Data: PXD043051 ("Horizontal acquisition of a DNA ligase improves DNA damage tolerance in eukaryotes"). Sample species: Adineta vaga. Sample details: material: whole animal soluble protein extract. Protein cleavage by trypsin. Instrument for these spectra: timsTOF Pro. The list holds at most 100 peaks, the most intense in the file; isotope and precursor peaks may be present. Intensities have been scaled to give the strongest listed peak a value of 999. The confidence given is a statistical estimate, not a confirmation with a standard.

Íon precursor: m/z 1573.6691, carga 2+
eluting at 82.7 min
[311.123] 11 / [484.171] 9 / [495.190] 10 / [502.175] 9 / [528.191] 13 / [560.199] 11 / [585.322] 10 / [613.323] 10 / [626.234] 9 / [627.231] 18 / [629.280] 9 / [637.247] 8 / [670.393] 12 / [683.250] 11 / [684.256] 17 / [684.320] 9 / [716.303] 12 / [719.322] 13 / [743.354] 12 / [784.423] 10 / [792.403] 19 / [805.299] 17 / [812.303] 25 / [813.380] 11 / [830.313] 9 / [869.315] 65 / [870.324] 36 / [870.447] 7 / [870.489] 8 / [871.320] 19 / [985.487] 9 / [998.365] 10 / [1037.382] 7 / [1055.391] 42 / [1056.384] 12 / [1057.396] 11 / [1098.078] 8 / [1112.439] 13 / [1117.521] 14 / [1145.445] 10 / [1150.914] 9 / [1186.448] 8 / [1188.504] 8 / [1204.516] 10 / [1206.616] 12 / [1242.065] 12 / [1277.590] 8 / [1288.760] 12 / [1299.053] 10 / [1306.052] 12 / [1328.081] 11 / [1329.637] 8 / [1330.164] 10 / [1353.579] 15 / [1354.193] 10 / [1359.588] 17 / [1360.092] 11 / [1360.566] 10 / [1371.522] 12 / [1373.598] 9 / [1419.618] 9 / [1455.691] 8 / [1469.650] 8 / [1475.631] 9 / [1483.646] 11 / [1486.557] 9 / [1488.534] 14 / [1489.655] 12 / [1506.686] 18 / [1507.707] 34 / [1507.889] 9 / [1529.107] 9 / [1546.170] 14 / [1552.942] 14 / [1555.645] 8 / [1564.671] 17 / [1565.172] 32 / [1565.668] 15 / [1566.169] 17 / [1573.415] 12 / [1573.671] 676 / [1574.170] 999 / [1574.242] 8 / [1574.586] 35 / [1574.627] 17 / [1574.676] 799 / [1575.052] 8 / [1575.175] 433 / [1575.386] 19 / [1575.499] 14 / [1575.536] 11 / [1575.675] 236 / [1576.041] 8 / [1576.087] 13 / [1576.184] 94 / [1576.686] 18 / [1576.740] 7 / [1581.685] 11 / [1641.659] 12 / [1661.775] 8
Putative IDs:
- EDLAALEKDYEEVGVDSVEGEGEGEGEEY (0.99)
Elemental formula: C132H196N30O59 | Error: -0.7 ppm | Matched intensity: 46% | Bonds covered: 14 of 28 | Neutral mass: 3145.324 Da | Order not fixed by the main ion series: E1-A4, A5-L6, E7-K8, Y10-E11, E12-V13, G14-V15, D16-E19, E25-E27, E28-Y29
Ions assigned: 1574.170 precursor++ isotope, 1573.671 precursor++, 869.315 y8, 1055.391 y10, 870.324 y8 isotope, 1565.172 precursor-H2O++ isotope, 812.303 y7, 871.320 y8 2nd isotope, 1564.671 precursor-H2O++, 1359.588 y25++, 1566.169 precursor-H2O++ 3rd isotope, 1565.668 precursor-H2O++ 2nd isotope, 1641.659 y16, 311.123 y2, 1360.092 y25++ isotope, 683.250 y6, 613.323 b6, 998.365 y9, 626.234 y5, 985.487 b9, 1661.775 b15, 1277.590 b11, 870.447 b8, 1037.382 y10-H2O